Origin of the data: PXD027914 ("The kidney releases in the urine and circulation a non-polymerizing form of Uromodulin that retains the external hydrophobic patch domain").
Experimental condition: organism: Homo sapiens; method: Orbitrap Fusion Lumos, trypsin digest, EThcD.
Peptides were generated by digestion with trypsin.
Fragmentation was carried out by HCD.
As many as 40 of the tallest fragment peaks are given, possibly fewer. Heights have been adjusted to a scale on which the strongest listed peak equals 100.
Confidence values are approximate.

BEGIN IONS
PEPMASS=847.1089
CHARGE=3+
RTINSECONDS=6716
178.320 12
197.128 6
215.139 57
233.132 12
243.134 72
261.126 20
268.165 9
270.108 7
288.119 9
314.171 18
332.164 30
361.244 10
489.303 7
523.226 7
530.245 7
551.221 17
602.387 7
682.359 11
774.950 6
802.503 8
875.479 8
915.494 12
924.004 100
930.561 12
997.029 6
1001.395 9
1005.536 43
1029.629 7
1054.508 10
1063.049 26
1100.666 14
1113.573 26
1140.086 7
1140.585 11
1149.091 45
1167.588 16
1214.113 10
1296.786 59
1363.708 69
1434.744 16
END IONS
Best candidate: LEATDYPSDNHPVAVQSLLQTIK
How sure: 0.99
Close rivals: -
Chemical formula: C112H179N29O38 | Theoretical neutral mass: 2538.2966 Da | Mass error: +3.3 ppm | Order not shown by the fragments: L1-E2, S8-H11, P12-V13, S17-L18, T21-K23
What each peak is: y17++ (924.004), b2 (243.134), y12 (1296.786), a2 (215.139), y21++ (1149.091), y18++ (1005.536), y19++ (1063.049), y20++ (1113.573), b3 (314.171), internal PSDNH (551.221), y10 (1100.666), y8 (930.561), y17-NH3++ (915.494), y21-NH3++ (1140.585), y3 (361.244), internal ATD (288.119), internal PVA (268.165), y7 (802.503), y16++ (875.479), y5 (602.387), y21-H2O++ (1140.086), b5 (530.245), y9 (1029.629), internal ATD-H2O (270.108), y4 (489.303), internal PV (197.128), y18-NH3++ (997.029)